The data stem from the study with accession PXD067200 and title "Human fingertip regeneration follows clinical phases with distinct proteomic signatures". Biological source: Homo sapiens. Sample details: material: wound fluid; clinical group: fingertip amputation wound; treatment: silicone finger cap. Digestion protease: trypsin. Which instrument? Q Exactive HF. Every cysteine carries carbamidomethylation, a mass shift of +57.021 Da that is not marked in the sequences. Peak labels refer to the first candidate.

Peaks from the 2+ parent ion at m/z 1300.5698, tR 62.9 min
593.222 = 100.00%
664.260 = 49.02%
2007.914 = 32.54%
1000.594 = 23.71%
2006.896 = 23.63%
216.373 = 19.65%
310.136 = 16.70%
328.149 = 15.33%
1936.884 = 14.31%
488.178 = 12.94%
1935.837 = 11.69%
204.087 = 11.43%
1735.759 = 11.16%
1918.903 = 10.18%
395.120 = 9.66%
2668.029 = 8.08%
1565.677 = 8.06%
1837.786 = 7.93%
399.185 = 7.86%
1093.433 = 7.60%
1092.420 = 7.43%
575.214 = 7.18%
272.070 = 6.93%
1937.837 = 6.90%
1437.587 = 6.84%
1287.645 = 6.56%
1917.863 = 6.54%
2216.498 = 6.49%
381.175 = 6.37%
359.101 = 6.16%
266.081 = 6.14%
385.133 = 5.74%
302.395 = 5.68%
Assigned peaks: y2 = 266.081; a3 = 310.136; internal PTE = 328.149; y3 = 395.120; internal APTE = 399.185; internal PTEC = 488.178; y5-H2O = 575.214; y5 = 593.222; y6 = 664.260; b9 = 1092.420; b9 M+1 = 1093.433; b14 = 1565.677; b16 = 1837.786; b17 = 1936.884; b18 = 2007.914
Best hit: SYSCQVTHEGSTVEK(carb)TVAPTECS (about even, 40%) or another sequence or form (about even, 60%)